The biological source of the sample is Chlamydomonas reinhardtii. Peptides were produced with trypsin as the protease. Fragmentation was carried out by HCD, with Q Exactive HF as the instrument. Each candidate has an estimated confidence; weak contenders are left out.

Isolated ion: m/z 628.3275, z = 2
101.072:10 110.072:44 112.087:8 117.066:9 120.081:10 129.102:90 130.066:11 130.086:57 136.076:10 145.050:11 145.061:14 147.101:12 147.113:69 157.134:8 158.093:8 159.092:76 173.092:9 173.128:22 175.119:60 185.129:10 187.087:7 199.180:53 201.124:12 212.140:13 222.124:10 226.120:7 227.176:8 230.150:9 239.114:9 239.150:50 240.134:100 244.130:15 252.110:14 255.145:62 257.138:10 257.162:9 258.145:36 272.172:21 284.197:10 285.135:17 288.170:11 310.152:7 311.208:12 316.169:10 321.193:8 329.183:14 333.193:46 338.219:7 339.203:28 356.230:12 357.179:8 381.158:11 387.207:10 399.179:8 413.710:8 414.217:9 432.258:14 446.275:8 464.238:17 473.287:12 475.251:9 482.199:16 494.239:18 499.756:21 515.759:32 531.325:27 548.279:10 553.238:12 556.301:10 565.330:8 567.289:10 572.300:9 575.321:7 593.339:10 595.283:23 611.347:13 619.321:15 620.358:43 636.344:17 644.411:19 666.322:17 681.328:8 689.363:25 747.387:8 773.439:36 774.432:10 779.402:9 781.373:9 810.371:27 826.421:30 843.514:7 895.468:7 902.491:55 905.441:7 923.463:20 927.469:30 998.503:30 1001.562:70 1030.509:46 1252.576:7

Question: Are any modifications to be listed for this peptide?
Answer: No, none.

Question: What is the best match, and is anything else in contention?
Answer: GSLATHNELWK (0.99)

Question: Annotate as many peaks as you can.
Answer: {"110.072": "immonium H", "117.066": "a2", "129.102": "y1-H2O", "130.086": "y1-NH3", "145.061": "b2", "147.113": "y1", "159.092": "immonium W", "230.150": "a3", "240.134": "b3-H2O", "258.145": "b3", "310.152": "int. ATH", "316.169": "y2-NH3", "329.183": "b4", "333.193": "y2", "357.179": "int. NEL", "413.710": "y6^2+", "446.275": "y3", "464.238": "y7^2+", "482.199": "int. THNE", "494.239": "int. HNEL", "499.756": "y8^2+", "556.301": "y9^2+", "567.289": "b6", "575.321": "y4", "619.321": "prec-H2O^2+", "681.328": "b7", "689.363": "y5", "810.371": "b8", "826.421": "y6", "895.468": "a9", "905.441": "b9-H2O", "923.463": "b9", "927.469": "y7", "998.503": "y8"}

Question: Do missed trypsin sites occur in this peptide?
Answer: The peptide contains none.